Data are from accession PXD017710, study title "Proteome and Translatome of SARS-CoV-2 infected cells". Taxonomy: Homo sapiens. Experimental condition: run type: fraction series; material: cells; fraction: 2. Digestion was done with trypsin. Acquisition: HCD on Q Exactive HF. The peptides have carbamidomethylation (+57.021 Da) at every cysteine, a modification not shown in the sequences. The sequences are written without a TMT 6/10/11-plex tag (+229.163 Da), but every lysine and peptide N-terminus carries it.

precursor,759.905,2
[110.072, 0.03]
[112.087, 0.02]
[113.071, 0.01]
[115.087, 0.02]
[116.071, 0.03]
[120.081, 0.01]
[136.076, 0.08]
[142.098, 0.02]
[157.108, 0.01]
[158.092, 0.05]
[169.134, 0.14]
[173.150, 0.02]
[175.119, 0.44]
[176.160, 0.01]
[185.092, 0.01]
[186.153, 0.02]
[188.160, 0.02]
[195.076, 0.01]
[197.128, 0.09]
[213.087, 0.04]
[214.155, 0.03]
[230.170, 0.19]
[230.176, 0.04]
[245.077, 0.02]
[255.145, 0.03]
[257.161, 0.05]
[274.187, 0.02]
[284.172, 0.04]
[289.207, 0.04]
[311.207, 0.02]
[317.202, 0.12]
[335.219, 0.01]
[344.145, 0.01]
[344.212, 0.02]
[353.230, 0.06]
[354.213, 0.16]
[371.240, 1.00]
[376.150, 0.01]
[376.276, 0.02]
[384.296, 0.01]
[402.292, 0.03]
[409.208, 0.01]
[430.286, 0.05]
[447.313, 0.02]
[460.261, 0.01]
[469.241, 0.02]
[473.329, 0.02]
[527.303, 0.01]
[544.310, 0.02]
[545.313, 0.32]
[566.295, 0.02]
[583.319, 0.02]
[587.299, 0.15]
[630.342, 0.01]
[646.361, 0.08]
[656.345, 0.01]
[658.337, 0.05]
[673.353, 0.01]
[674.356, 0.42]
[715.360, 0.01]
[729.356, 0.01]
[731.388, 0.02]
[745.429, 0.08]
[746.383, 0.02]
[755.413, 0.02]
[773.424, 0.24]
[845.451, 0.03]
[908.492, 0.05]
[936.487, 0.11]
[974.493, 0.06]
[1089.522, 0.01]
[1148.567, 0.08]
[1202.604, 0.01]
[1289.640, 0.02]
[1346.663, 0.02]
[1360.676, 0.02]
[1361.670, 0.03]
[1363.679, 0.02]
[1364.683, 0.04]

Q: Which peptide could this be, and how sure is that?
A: SLDEVYPDPVR (99%)

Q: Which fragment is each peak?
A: 112.087 is imm R-NH3, 136.076 is imm Y, 157.108 is y1-H2O, 158.092 is y1-NH3, 169.134 is PV-CO internal, 175.119 is y1, 185.092 is PD-CO internal, 197.128 is PV internal, 213.087 is PD internal, 230.170 is tag ion, 245.077 is DE internal, 257.161 is y2-NH3, 274.187 is y2, 289.207 is a1, 317.202 is b1, 344.145 is DEV internal, 353.230 is y3-H2O, 354.213 is y3-NH3, 371.240 is y3, 376.150 is YPD internal, 402.292 is a2, 409.208 is PDPV internal, 430.286 is b2, 469.241 is y4-NH3, 527.303 is b3-H2O, 545.313 is b3, 566.295 is y5-NH3, 583.319 is y5, 646.361 is a4, 656.345 is b4-H2O, 674.356 is b4, 729.356 is y6-NH3, 745.429 is a5, 746.383 is y6, 755.413 is b5-H2O, 773.424 is b5, 845.451 is y7, 908.492 is a6, 936.487 is b6, 974.493 is y8, 1089.522 is y9, 1148.567 is b8, 1202.604 is y10

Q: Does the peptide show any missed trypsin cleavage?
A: None present.

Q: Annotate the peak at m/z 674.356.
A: m/z 674.356 is identified as b4, representing the first 4 residues (SLDE), charge 1+.

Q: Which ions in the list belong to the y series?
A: y1, y2, y3, y5, y6, y7, y8, y9 and y10.